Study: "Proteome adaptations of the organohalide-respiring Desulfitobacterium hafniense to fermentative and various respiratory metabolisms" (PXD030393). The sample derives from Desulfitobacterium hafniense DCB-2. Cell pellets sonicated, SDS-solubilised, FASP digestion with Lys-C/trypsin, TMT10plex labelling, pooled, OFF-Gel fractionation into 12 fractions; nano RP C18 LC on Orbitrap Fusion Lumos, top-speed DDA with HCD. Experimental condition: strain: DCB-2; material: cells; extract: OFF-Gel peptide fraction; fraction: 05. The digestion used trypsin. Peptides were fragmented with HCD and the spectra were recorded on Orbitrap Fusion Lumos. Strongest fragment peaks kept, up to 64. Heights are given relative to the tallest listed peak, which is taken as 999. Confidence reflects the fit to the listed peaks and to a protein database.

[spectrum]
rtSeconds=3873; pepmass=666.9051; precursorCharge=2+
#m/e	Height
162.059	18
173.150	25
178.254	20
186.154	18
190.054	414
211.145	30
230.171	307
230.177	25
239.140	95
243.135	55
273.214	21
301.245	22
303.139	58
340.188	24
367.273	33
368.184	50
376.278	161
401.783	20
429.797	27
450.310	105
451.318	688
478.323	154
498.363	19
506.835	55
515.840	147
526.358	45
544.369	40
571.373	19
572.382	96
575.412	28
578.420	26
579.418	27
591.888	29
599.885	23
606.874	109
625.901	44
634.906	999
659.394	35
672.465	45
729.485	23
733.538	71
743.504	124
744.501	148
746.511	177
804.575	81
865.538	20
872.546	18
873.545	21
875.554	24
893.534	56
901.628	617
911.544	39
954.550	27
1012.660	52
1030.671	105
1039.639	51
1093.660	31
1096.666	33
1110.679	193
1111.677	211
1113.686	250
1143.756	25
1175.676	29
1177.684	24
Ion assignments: 162.059 [a1]; 190.054 [b1]; 230.171 [whole tag]; 239.140 [b2-CH4SO]; 303.139 [b2]; 340.188 [internal-IEP]; 368.184 [b3-CH4SO]; 376.278 [y1]; 451.318 [y4++]; 506.835 [y5-H2O++]; 515.840 [y5++]; 526.358 [internal-PAK(+229.16)]; 572.382 [y6++]; 634.906 [prec-CH4SO++]; 733.538 [y2]; 804.575 [y3]; 893.534 [b6-CH4SO]; 901.628 [y4]; 1012.660 [y5-H2O]; 1030.671 [y5]; 1143.756 [y6]
Interpretation: (+42.01)-M(+15.99)IEPAK(+229.16)K(+229.16)
Chance of being right: 0.99
Elemental formula: C54[13C]8H107N11[15N]2O16S; Calculated monoisotopic mass: 1331.7889 Da; Bond coverage: 6 of 6; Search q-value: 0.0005